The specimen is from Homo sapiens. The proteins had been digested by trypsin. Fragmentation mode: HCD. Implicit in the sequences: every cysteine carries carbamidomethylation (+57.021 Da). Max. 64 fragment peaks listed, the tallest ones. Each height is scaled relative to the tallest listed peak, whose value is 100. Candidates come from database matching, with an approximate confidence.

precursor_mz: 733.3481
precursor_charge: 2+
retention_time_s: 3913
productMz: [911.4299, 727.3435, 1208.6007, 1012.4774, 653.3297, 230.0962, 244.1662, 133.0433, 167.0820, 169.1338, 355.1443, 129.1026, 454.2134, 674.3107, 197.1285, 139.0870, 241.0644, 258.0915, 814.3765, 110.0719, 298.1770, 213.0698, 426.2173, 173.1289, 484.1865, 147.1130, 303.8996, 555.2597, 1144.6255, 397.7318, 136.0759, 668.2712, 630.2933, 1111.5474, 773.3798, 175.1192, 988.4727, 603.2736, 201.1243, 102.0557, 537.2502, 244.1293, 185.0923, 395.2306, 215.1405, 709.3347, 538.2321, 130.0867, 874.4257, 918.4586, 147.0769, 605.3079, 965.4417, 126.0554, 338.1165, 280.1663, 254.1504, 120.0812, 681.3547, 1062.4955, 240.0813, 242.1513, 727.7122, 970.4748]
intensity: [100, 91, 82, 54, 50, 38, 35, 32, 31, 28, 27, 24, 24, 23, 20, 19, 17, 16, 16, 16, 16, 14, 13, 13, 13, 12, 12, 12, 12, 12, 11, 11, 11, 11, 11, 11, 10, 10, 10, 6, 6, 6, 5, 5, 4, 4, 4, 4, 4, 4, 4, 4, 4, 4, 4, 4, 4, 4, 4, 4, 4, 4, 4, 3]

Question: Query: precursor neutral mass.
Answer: In daltons, 1464.682, from (m/z − 1.00728) × 2.

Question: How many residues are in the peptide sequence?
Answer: It has 13 residues.

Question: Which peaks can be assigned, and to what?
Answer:
mz,ion
147.1130,y1
244.1662,y2
630.2933,y5
727.3435,y6
814.3765,y7
911.4299,y8
1012.4774,y9
1111.5474,y10
1208.6007,y11
653.3297,y12++
258.0915,b2
355.1443,b3
454.2134,b4
555.2597,b5
129.1026,y1-H2O
130.0867,y1-NH3
240.0813,b2-H2O
537.2502,b5-H2O
133.0433,a1
230.0962,a2
426.2173,a4
167.0820,int(PS-H2O)
169.1338,int(PV-CO)
173.1289,int(VT-CO)
185.0923,int(PS)
197.1285,int(PV)
201.1243,int(VT)
280.1663,int(PVT-H2O)
298.1770,int(PVT)
395.2306,int(PPVT)
484.1865,int(PPCQ(+0.98))
668.2712,int(PSPPCQ(+0.98))

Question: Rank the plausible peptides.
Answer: CPPVTPSPPCQ(+0.98)PK
P(correct): 99%

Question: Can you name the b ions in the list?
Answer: b2, b3, b4 and b5.